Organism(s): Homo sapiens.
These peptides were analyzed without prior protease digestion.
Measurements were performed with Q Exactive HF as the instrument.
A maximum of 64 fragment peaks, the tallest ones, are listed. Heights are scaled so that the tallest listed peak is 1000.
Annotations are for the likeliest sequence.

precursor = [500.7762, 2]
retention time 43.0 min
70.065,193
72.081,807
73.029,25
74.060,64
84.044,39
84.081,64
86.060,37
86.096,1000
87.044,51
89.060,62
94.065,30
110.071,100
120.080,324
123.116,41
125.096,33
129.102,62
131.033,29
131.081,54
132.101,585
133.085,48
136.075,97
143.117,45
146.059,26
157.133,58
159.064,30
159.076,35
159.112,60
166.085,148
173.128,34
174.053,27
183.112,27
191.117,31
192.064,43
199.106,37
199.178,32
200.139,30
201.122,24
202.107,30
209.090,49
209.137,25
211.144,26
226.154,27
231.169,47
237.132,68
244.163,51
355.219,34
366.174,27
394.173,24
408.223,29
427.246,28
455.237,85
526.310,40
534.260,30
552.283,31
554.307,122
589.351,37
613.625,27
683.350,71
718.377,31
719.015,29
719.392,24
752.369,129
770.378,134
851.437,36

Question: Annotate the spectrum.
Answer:
ion	m/z
imm(V)	72.08
imm(E-H2O)	84.04
imm(L/I)	86.10
imm(H)	110.07
imm(F)	120.08
y1	132.10
a2	191.12
internal VH-CO	209.14
y2	231.17
internal VH	237.13
internal HVE	366.17
a4	427.25
b4	455.24
a5	526.31
b5	554.31
b6	683.35
b7-H2O	752.37
b7	770.38
b8-H2O	851.44

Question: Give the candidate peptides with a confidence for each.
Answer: FAVHVESVL [99%]

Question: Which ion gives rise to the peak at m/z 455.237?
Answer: The ion b4 gives the peak at m/z 455.237; it corresponds to the first 4 residues (FAVH), charge 1+.